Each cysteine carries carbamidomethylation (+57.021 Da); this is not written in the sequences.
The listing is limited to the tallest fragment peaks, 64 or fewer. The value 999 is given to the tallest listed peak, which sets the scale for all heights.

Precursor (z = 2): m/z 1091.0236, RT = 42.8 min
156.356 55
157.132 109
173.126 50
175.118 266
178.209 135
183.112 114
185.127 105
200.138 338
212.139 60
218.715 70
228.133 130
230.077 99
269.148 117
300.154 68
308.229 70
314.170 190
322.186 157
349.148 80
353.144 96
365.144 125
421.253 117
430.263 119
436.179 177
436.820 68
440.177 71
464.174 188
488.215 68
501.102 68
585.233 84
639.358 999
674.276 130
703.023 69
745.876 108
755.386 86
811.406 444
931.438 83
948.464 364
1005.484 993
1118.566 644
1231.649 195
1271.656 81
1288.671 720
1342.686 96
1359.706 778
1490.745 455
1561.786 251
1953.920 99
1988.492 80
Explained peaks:
175.12 → y1 +R
322.19 → y2 +F
421.25 → y3 +V
639.36 → y5 +AF
811.41 → y7 +GD
948.46 → y8 +H
1005.48 → y9 +G
1118.57 → y10 +L
1231.65 → y11 +L
1288.67 → y12 +G
1359.71 → y13 +A
1490.75 → y14 +M
745.88 → y14++
1561.79 → y15 +A
1953.92 → y19
228.13 → b2 +NL
931.44 → y8-NH3
1271.66 → y12-NH3
1342.69 → y13-NH3
440.18 → b5-NH3
674.28 → b7-NH3
200.14 → a2
230.08 → internal DGG
349.15 → internal GGYA
Peptide: NLDGGYAMAGLLGHGDAFVFR (almost certain)
PTMs: none
Monoisotopic mass: 2180.0473 Da
Protein: Amidophosphoribosyltransferase (Fjoh_1130, A5FKV7)
Organism: Flavobacterium johnsoniae

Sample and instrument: The sample was obtained from Flavobacterium johnsoniae UW101. Proteins were subjected to digestion with trypsin. The mass spectrometer used for acquisition was Orbitrap Fusion Lumos.